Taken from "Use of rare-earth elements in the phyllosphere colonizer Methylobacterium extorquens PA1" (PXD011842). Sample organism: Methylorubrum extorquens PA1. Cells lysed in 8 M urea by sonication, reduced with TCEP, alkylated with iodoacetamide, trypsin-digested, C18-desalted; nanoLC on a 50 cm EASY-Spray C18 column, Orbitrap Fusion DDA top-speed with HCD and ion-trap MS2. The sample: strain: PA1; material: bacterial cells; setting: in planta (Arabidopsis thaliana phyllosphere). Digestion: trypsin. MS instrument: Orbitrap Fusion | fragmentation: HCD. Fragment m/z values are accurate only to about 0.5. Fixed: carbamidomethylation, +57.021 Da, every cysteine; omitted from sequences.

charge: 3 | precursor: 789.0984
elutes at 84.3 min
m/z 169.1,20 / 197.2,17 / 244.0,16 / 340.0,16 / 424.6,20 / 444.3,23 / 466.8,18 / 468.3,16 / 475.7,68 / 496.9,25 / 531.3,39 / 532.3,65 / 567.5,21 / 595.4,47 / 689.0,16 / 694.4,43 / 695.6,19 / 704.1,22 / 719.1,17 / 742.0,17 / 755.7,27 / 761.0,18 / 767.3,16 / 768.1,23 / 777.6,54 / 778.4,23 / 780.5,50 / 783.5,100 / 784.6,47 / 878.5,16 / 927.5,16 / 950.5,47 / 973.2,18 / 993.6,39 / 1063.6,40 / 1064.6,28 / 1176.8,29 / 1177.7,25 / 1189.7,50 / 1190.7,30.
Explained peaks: y4 (444.3) | y5 (531.3) | y6 (694.4) | y8 (878.5) | y9 (993.6) | y11 (1189.7) | y11^2+ (595.4) | b9 (950.5) | b9^2+ (475.7) | b10 (1063.6) | b10^2+ (532.3) | b11 (1176.8) | precursor-18^3+ (783.5) | b10 M+1 (1064.6) | b11 M+1 (1177.7) | y11 M+1 (1190.7)
Best match: NRPEDAPIGLIPVDALYSPVTK 90%
Molecular formula: C107H173N27O33
Calculated mass: 2364.2689 Da
Bonds covered: 8 of 21
Source protein: DNA-directed RNA polymerase subunit alpha (rpoA, B7L0S5)
Protein positions: 161-182
Species: Methylorubrum extorquens